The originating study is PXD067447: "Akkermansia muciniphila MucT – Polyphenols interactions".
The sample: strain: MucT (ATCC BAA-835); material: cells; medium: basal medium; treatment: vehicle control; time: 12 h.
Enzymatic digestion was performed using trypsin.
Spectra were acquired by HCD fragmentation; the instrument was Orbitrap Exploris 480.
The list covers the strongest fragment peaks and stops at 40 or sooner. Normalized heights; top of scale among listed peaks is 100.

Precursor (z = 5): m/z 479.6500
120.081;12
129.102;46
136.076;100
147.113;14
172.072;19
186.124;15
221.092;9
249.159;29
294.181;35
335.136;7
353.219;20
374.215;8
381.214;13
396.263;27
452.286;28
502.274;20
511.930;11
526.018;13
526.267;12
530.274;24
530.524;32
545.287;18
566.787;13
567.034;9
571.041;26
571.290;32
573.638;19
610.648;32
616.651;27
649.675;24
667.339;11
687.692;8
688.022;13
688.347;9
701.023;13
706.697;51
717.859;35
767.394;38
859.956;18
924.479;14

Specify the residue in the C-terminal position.
Arginine, R.

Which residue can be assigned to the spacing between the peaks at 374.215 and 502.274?
The step is 128.059; glutamine (Q) has residue mass 128.059 and matches it.

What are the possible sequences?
{"IYGNVEGKVTSDRCELKQQAR": "near certain"}

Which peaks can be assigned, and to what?
136.076,imm Y
172.072,int(GN)
186.124,int(GK)
221.092,int(YG)
249.159,a2
335.136,int(YGN)
374.215,y3
502.274,y4
511.930,y13+++
573.638,y15+++
616.651,y16+++
649.675,y17+++
667.339,y11++
687.692,y18+++
688.022,y18+++ iso1
706.697,y19+++
717.859,y12++
767.394,y13++
859.956,y15++
924.479,y16++

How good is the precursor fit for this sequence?
The m/z calculates to 479.6497, so the error is +0.6 ppm.

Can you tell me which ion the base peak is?
The peak at m/z 136.076 is assigned to imm Y, which represents the immonium ion of tyrosine.

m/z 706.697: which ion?
At m/z 706.697: y19+++, corresponding to the last 19 residues (GNVEGKVTSDRCELKQQAR), charge 3+.

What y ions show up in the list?
y3, y4, y11, y12, y13, y15, y16, y17, y18 and y19.